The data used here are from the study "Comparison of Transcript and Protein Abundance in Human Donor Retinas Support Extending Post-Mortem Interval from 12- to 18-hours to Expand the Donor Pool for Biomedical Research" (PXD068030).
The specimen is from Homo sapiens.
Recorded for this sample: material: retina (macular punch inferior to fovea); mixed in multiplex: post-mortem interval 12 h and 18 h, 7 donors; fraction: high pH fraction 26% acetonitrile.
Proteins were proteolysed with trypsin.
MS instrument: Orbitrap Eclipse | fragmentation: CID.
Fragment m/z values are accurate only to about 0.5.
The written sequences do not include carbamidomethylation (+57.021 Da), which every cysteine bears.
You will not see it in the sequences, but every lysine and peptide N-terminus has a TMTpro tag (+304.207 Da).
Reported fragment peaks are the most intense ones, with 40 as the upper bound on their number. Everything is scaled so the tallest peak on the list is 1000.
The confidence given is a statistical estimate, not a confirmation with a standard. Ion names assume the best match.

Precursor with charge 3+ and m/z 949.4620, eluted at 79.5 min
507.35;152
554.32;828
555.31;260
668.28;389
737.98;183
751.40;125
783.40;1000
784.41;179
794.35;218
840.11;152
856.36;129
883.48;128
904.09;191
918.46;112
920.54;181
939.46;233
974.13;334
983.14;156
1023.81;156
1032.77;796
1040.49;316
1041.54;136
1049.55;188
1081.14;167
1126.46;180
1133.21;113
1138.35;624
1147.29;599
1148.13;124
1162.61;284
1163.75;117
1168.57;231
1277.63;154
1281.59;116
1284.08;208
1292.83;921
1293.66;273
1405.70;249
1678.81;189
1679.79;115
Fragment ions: 554.32 [y5], 668.28 [y6 +N], 939.46 [y9 +GVD], 1040.49 [y10 +T], 1168.57 [y11 +Q], 1281.59 [y12 +I], 507.35 [b2 +TT], 1049.55 [b7], 1162.61 [b8 +L], 1277.63 [b9 +D], 1405.70 [b10 +Q], 1678.81 [b12 +CI], 840.11 [b12 2+], 904.09 [b13 2+ +Q], 983.14 [b15 2+ +TG], 1032.77 [b16 2+ +V], 1147.29 [b18 2+ +DN], 1292.83 [b21 2+ +PGH], 974.13 [b15-H2O 2+], 1023.81 [b16-H2O 2+], 1081.14 [b17-H2O 2+], 1138.35 [b18-H2O 2+], 920.54 [a6], 783.40 [y7 or b11 2+], 1284.08 [b21-NH3 2+ or b21-H2O 2+], 555.31 [y5 M+1], 1041.54 [y10 M+1], 1163.75 [b8 M+1], 1679.79 [b12 M+1]
Interpretation: TTPTGWTLDQCIQTGVDNPGHPF
Probability: 0.99
Competing matches: none found
Mods: only the fixed ones; Molecular formula: C119[13C]7H189N31[15N]2O40S; Monoisotopic mass: 2845.3666 Da; Precursor mass error: -0.8 ppm; Bond coverage: 14 of 22; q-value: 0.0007; Protein: Creatine kinase U-type, mitochondrial (CKMT1A, P12532); Protein positions: 79-101; Measured neutral mass: 2845.364 Da; Termini: one end was not made by the enzyme